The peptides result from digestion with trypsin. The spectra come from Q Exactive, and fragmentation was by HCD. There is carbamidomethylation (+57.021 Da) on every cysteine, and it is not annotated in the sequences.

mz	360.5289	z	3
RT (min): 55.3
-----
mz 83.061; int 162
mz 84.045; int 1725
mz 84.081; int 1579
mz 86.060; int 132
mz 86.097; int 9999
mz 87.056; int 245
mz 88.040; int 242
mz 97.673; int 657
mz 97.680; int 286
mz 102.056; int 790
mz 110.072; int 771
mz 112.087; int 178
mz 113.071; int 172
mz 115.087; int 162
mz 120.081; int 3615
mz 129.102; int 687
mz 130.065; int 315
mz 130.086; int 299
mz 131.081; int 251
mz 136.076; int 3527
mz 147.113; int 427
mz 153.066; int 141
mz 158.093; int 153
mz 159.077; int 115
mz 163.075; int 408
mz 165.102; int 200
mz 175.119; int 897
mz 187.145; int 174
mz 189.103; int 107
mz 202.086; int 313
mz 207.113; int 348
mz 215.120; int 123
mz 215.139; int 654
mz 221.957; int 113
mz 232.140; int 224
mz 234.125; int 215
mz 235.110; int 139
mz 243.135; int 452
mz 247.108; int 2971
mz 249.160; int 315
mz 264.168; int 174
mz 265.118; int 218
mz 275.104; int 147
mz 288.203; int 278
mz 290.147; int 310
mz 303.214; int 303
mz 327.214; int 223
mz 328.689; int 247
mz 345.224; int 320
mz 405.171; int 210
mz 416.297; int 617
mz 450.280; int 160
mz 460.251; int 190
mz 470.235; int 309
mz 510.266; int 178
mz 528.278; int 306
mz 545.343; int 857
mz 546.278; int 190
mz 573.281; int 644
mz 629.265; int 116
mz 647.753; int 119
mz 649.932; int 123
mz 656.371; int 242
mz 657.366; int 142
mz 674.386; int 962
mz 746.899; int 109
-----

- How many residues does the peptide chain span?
  Its length is 8 residues.

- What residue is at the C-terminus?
  Lysine, i.e. K.

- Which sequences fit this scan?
  EYIEELRK
P(correct): 0.98
Close rivals: n/a

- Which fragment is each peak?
  147.113 y1 +K, 303.214 y2 +R, 416.297 y3 +L, 545.343 y4 +E, 674.386 y5 +E, 129.102 y1-H2O, 130.086 y1-NH3, 264.168 y4-H2O++, 656.371 y5-H2O, 657.366 y5-NH3, 328.689 y5-H2O++, 275.104 b2-H2O, 102.056 a1, 265.118 a2, 215.139 internal-IE-CO, 243.135 internal-IE, 528.278 internal-EELR, 84.045 imm E-H2O, 84.081 imm K-NH3, 86.097 imm L/I, 112.087 imm R-NH3, 136.076 imm Y